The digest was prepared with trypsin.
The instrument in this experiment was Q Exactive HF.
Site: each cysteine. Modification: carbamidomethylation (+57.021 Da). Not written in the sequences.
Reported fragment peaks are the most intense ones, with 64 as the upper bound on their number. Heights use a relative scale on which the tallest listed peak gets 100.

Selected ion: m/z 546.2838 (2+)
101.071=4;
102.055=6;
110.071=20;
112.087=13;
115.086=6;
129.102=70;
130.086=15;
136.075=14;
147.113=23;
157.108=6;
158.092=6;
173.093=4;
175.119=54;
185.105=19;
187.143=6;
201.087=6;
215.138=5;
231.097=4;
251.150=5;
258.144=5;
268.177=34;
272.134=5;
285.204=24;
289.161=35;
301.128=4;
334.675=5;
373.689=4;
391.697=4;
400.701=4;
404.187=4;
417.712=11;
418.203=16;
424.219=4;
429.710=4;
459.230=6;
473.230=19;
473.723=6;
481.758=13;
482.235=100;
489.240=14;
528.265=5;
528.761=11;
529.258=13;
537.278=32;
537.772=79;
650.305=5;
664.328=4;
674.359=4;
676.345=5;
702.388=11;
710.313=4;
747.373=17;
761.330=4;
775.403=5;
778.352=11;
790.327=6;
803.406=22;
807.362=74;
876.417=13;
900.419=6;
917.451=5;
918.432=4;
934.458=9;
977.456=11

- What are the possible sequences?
  KRPYEENR
Confidence: 99%

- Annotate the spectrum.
  102.055 E immonium; 112.087 R-NH3 immonium; 136.075 Y immonium; 157.108 y1-H2O; 158.092 y1-NH3; 175.119 y1; 268.177 b2-NH3; 272.134 y2-NH3; 285.204 b2; 289.161 y2; 404.187 y6 2+; 418.203 y3; 459.230 b7 2+; 473.230 y7-H2O 2+; 473.723 y7-NH3 2+; 482.235 y7 2+; 537.278 parent-H2O 2+; 537.772 parent-NH3 2+; 674.359 b5; 710.313 y5; 790.327 y6-NH3; 803.406 b6; 807.362 y6; 900.419 b7-NH3; 917.451 b7

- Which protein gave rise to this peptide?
  Heterogeneous nuclear ribonucleoprotein U-like protein 1 (HNRNPUL1, Q9BUJ2), residues 172 to 179.

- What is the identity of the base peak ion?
  The ion observed at m/z 482.235 is y7 2+. It represents the last 7 residues (RPYEENR), charge 2+.